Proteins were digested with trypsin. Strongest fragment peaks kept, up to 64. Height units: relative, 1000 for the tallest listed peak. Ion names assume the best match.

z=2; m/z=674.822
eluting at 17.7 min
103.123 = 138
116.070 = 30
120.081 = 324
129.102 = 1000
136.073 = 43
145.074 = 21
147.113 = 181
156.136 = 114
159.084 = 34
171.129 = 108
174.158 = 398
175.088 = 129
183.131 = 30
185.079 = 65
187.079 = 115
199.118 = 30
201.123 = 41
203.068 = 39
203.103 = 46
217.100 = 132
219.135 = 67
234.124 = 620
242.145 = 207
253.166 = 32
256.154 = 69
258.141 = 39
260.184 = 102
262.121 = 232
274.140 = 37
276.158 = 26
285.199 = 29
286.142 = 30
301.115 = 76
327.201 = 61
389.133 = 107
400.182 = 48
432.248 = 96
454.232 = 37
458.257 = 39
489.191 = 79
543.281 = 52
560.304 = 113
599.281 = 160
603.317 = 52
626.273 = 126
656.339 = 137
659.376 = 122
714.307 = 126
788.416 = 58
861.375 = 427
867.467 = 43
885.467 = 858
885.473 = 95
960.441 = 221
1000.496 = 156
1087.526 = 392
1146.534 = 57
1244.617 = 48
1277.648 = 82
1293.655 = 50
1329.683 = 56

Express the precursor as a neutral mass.
Evaluating 2 × (m/z − 1.00728) gives 1347.629 Da.

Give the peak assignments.
129.102 (y1-H2O); 885.467 (y8); 234.124 (a2); 1087.526 (y10); 120.081 (immonium F); 262.121 (b2); 147.113 (y1); 1000.496 (y9); 659.376 (y6); 560.304 (y5); 432.248 (y4); 301.115 (internal QGD); 788.416 (y7); 543.281 (y5-NH3); 400.182 (internal VQGD); 867.467 (y8-H2O); 454.232 (internal PEVQ); 286.142 (internal GDI)

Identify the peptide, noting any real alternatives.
{"NFSDPEVQGDIK": "99%"}

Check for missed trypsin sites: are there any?
It has none.

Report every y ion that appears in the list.
y1, y4, y5, y6, y7, y8, y9 and y10.

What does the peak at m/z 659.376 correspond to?
The annotation at m/z 659.376 is y6, which stands for the last 6 residues (VQGDIK), charge 1+.

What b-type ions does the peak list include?
b2.